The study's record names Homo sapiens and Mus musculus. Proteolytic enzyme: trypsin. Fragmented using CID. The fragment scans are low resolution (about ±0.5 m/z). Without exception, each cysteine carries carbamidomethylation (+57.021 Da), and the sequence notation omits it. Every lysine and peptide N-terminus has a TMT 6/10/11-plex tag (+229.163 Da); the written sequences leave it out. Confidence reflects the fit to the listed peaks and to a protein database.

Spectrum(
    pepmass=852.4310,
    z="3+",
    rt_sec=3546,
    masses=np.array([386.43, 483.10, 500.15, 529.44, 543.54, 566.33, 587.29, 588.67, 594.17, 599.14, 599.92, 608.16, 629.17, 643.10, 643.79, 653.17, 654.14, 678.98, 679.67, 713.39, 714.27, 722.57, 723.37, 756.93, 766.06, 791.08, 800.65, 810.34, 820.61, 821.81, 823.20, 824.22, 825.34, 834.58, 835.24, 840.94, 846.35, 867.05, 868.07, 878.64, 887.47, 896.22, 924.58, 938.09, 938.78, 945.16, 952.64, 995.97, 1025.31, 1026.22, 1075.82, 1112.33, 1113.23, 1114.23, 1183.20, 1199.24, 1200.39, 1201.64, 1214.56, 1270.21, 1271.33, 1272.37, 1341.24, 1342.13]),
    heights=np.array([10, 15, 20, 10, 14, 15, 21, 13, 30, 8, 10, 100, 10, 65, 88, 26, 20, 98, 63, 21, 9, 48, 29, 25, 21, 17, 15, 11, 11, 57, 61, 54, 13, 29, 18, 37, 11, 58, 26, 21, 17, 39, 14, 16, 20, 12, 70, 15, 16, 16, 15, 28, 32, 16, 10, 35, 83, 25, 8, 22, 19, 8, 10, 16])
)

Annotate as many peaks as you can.
b(1) 587.29 | b(8)++ 643.79 | y(6) 653.17 | b(9)++ 678.98 | b(10)-H2O++ 713.39 | b(10)++ 722.57 | b(11)-H2O++ 756.93 | y(8) 823.20 | prec-H2O+++ 846.35 | b(13)++ 867.05 | y(10) 1025.31 | y(11) 1112.33 | y(12) 1199.24 | b(7) 1214.56

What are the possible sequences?
KPSLNSEAASSSDGLSCGSSR (very strong)

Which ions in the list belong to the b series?
b1, b7, b8, b9, b10 and b13.

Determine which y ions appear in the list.
y6, y8, y10, y11 and y12.